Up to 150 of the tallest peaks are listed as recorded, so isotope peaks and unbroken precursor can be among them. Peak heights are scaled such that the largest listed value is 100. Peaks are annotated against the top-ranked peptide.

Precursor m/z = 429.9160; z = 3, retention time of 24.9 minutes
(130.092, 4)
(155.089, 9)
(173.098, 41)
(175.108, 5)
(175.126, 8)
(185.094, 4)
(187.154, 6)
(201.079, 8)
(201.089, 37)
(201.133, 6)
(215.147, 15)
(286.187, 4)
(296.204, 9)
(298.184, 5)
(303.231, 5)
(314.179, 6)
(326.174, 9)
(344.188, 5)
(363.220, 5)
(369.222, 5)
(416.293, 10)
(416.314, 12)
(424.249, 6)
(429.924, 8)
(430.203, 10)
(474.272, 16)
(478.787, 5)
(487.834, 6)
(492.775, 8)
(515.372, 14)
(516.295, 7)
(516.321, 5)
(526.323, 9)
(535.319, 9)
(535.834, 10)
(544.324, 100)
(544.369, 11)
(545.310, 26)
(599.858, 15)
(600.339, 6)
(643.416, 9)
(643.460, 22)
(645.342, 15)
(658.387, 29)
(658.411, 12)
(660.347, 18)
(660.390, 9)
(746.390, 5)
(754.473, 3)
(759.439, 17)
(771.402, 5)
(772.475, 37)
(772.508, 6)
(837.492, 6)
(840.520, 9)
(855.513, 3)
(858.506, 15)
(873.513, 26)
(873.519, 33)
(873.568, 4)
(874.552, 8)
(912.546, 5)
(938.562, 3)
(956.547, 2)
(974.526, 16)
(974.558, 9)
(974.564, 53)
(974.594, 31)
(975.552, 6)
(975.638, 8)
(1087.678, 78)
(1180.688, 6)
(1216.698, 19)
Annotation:
175.126 → y1 +R
416.293 → y3 +LK
515.372 → y4 +V
643.416 → y5 +Q
772.475 → y6 +E
873.513 → y7 +T
974.564 → y8 +T
1087.678 → y9 +L
544.324 → y9++
363.220 → y9+++
1216.698 → y10 +E
201.089 → b2 +AE
314.179 → b3 +L
754.473 → y6-H2O
855.513 → y7-H2O
956.547 → y8-H2O
478.787 → y8-H2O++
535.319 → y9-H2O++
535.834 → y9-NH3++
599.858 → y10-H2O++
600.339 → y10-NH3++
173.098 → a2
286.187 → a3
424.249 → precursor-NH3+++
429.924 → precursor+++
326.174 → ELT-H2O internal
344.188 → ELT internal
975.552 → y8 13C
Ranking:
  AELTTEQVLKR 99%
Molecular formula: C55H98N16O19
Theoretical neutral mass: 1286.7194 Da
Matched intensity: 53%
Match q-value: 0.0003
Residues whose order the peaks leave open: L9-K10

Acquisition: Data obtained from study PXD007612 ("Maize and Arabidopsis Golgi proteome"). The study covers Arabidopsis thaliana and Zea mays. Enzyme used for proteolysis: trypsin. For these measurements the instrument was TripleTOF 5600.